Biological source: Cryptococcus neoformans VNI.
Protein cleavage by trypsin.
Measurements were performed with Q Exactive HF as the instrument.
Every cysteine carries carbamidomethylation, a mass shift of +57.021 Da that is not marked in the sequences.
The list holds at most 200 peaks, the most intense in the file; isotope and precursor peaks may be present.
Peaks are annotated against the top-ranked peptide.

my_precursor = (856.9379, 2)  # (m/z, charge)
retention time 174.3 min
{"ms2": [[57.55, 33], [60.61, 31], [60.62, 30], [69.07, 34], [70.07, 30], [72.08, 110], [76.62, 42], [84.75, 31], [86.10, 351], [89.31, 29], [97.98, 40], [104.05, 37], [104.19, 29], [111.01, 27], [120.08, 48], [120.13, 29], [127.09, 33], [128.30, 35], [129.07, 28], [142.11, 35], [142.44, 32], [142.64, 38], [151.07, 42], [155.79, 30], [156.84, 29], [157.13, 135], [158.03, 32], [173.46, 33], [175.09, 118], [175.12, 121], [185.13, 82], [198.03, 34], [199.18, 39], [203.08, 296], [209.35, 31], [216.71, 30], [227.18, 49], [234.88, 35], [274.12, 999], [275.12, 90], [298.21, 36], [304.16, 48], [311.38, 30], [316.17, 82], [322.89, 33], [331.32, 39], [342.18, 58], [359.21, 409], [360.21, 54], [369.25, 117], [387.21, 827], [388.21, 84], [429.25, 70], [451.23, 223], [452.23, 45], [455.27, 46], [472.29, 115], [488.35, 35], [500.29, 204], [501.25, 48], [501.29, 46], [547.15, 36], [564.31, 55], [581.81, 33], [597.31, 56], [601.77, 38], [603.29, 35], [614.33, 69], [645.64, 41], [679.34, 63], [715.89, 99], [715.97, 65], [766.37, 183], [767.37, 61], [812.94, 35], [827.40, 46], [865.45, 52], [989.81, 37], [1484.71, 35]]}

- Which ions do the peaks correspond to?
  175.12 y(1); 304.16 y(2); 451.23 y(3); 564.31 y(4); 679.34 y(5); 766.37 y(6); 865.45 y(7); 203.08 b(2); 274.12 b(3); 387.21 b(4); 500.29 b(5); 614.33 b(6); 597.31 b(6)-NH3; 175.09 a(2); 359.21 a(4); 472.29 a(5); 157.13 internal-AI-CO; 185.13 internal-AI; 199.18 internal-IL-CO; 227.18 internal-IL; 298.21 internal-AIL; 316.17 internal-MAI; 429.25 internal-MAIL; 72.08 imm V; 86.10 imm L/I; 104.05 imm M; 120.08 imm F; 275.12 b(3)+i; 360.21 a(4)+i; 388.21 b(4)+i; 452.23 y(3)+i; 501.29 b(5)+i; 767.37 y(6)+i

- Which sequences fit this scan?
  - AMAILNSFVSDIFER (prob. 99%)

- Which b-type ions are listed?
  b2, b3, b4, b5 and b6.

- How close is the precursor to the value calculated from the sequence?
  Theoretical m/z 856.9374; mass error +0.5 ppm.

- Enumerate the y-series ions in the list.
  y1, y2, y3, y4, y5, y6 and y7.

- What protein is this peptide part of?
  Histone H2B (CNAG_06746, J9VKB8), residues 72 to 86.